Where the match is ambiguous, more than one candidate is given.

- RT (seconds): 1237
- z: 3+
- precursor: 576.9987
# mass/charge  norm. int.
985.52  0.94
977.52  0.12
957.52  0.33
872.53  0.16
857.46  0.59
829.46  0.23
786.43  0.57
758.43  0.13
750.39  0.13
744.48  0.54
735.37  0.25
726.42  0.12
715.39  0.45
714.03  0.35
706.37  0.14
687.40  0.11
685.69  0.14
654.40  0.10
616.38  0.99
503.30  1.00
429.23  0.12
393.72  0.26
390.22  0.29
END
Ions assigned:
y4	390.22
b8(2+)	393.72
b9(2+)	429.23
y5	503.30
y6	616.38
a7	687.40
b7	715.39
y7	744.48
a8	758.43
b8	786.43
b9	857.46
y8	872.53
b10	985.52
Matches:
- SRLPGGFAAQKIIGTGR (confidence 0.90)
PTMs: none
Monoisotopic mass: 1727.9795 Da
Precursor mass error: -3.0 ppm
Backbone bonds with an ion: 7 of 16
Neutral mass: 1727.974 Da

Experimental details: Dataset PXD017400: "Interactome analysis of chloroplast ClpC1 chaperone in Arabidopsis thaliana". Source species: Arabidopsis thaliana. Strep-Tactin XT affinity purification, SDS-PAGE, 6 gel slices per lane, in-gel trypsin digestion, nanoLC C18 100 min gradient, Q Exactive data-dependent MS/MS. Sample conditions: material: rosette leaf, StrepTactin affinity eluate. The digestion used trypsin. MS used: Q Exactive.